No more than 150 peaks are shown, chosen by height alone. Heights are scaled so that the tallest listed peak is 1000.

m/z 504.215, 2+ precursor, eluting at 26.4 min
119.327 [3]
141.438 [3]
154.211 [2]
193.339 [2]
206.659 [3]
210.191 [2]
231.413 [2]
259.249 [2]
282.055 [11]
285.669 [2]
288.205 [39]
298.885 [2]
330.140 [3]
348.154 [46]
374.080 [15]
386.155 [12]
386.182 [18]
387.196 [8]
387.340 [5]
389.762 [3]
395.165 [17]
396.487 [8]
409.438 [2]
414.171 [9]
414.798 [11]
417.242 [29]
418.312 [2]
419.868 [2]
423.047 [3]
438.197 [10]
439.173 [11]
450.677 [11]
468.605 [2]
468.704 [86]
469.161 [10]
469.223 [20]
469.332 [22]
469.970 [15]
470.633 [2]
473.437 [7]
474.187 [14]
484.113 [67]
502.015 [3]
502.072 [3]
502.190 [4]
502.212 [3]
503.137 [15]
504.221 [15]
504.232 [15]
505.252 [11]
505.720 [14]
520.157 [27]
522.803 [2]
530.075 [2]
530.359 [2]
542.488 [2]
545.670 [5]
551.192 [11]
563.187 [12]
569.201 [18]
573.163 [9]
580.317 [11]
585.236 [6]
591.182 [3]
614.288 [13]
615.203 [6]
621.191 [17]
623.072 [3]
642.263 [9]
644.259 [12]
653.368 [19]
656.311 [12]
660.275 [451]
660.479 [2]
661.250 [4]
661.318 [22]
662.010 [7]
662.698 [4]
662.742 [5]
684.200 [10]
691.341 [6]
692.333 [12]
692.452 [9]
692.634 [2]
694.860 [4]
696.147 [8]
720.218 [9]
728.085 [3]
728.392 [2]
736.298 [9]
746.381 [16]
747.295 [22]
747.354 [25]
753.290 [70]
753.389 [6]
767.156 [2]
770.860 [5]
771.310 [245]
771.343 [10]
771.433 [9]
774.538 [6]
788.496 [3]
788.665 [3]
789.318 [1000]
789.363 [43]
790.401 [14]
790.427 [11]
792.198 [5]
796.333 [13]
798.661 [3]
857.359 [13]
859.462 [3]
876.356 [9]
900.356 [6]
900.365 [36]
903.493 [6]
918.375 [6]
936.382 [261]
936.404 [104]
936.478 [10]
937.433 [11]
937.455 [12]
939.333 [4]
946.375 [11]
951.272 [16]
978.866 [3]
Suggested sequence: AFEY[Phospho]EIR
Probability: 0.99
Modifications: phosphorylation on Y4 | Calculated monoisotopic mass: 1006.4161 Da | Share of listed intensity explained: 66% | Precursor neutral mass: 1006.415 Da | Order taken from the database: I6-R7
Peak identities: 288.205 is y2, 330.140 is b3-18, 348.154 is b3, 386.155 is y5-18^2, 395.165 is y5^2, 417.242 is y3, 468.704 is y6^2, 563.187 is a4, 573.163 is b4-18, 591.182 is b4, 615.203 is internal EY[Phospho]EI, 642.263 is y4-18, 660.275 is y4, 720.218 is b5, 771.310 is y5-18, 789.318 is y5, 918.375 is y6-18, 936.382 is y6

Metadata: Sample source (organism): Homo sapiens. Sample conditions: strain: HEK293T; material: cell lysate; extract: TiO2 phosphopeptide enrichment. Protein digestion was performed with trypsin.